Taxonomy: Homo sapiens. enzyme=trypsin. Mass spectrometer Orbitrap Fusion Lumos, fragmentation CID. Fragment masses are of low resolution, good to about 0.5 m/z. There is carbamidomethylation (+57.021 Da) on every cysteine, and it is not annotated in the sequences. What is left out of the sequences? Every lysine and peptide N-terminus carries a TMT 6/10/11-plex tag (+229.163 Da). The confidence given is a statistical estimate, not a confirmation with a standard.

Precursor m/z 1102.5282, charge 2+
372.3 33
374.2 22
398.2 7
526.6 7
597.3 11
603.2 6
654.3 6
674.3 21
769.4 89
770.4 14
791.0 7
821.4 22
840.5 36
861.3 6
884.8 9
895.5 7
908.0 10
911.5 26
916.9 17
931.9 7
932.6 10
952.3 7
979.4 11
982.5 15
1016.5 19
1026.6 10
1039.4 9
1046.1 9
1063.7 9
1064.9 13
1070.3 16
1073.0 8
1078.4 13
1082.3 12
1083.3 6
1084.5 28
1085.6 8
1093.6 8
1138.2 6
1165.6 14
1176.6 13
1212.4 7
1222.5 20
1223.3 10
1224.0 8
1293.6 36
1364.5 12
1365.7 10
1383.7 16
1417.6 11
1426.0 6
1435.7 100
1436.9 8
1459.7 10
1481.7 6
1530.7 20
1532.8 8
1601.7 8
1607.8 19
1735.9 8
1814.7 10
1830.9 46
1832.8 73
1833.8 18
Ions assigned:
- 372.3: b(2)
- 374.2: y(4)
- 597.3: b(5)
- 603.2: y(7)
- 654.3: b(6)
- 674.3: y(8)
- 769.4: b(7)
- 770.4: b(7) iso1
- 821.4: y(9)
- 840.5: b(8)
- 908.0: y(22)-H2O^2
- 911.5: b(9)
- 916.9: y(22)^2
- 952.3: y(23)^2
- 982.5: b(10)
- 1039.4: b(11)
- 1078.4: y(12)
- 1093.6: parent-H2O^2
- 1165.6: y(13) or b(13)-H2O
- 1222.5: y(14)
- 1293.6: y(15)
- 1364.5: y(16)
- 1383.7: b(15)
- 1417.6: y(17)-H2O
- 1435.7: y(17)
- 1530.7: b(16)
- 1601.7: b(17)
- 1607.8: y(19)
- 1735.9: y(21)
- 1830.9: b(20)
- 1832.8: y(22)
- 1833.8: y(22) iso1
Best candidate: AAPGAGDAAAGSGAEFAGGDGAAR - high
Mods: only the fixed ones
Elemental formula: C88[13C]4H143N28[15N]O34
Monoisotopic mass: 2203.0457 Da
Mass error: -1.7 ppm
Backbone bonds with an ion: 15 of 23
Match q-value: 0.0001
Source protein: Long-chain fatty acid transport protein 3 (SLC27A3, Q5K4L6)
Order not shown by the fragments: G4-A5, G13-E15, G18-D20, G21-R24